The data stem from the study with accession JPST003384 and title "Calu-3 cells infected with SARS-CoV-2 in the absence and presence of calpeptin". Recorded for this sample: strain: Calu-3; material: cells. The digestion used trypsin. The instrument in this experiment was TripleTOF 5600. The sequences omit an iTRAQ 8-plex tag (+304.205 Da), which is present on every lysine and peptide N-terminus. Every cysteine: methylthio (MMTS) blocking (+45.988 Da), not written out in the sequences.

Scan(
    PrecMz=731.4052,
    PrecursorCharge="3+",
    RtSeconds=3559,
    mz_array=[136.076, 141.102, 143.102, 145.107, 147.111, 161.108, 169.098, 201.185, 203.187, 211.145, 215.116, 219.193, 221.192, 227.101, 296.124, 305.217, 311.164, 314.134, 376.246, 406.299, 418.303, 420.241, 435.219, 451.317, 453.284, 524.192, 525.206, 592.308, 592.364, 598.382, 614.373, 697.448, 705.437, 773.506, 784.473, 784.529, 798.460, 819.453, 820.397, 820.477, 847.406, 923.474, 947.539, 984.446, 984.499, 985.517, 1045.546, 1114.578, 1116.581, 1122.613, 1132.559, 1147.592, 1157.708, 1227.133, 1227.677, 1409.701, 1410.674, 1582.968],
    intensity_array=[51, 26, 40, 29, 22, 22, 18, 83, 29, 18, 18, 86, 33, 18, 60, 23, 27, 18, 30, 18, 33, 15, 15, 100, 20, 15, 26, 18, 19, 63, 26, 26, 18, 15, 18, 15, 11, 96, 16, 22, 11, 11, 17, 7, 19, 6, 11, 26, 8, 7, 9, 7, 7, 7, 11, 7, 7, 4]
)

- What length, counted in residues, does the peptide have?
  It has 14 residues.

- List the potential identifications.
  - ASELNPESIYSVFK | 0.99

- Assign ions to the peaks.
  [(451.317, "y1"), (598.382, "y2"), (697.448, "y3"), (784.473, "y4"), (947.539, "y5"), (376.246, "b1"), (592.308, "b3"), (819.453, "b5"), (1045.546, "b7"), (1132.559, "b8"), (1114.578, "b8-H2O"), (314.134, "int(PES)"), (136.076, "Imm-Y")]

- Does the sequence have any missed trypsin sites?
  Missed sites: 0.

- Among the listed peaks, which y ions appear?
  y1, y2, y3, y4 and y5.